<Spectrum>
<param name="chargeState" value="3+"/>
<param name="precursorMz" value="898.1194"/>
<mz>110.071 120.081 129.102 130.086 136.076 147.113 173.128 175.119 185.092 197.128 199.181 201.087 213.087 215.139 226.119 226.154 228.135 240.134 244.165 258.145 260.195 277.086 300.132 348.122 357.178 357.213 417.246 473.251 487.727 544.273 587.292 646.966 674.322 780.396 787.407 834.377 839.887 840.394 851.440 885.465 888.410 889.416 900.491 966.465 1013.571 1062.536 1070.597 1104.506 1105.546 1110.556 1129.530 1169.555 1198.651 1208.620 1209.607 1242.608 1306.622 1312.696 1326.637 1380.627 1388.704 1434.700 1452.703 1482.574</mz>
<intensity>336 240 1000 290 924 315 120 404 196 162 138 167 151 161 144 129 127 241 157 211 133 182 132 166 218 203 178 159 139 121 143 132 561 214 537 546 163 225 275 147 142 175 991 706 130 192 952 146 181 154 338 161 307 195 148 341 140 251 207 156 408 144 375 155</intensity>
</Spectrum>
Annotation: y1 at 175.12, y5 at 473.25, y6 at 587.29, y7 at 674.32, y8 at 787.41, y9 at 900.49, y10 at 1013.57, y11 at 1070.60, y12 at 1198.65, y13 at 1312.70, b2 at 277.09, b3 at 348.12, b15(2+) at 839.89, b2-64 at 213.09, int NQG at 300.13, immonium Y at 136.08, b15(2+)+i at 840.39
Rank 1: M[Oxidation]EAAEKNIAELYNQGILISNSGGPR as its M+1 isotope - 0.70; M[Oxidation]EAAEKN[Deamidated]IAELYNQGILISNSGGPR - 0.20
Either deamidation, or the instrument picked a heavier isotope.

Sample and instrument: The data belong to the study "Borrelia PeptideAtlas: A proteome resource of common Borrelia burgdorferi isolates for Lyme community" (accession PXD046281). Biological source: Borreliella burgdorferi. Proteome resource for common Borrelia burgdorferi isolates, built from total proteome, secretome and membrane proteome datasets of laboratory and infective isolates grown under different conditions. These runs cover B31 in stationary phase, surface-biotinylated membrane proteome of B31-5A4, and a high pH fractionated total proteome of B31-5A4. Sample conditions: run type: fraction series; strain: B31-5A4; extract: total proteome, high pH reversed-phase fractionation; fraction: fraction 5.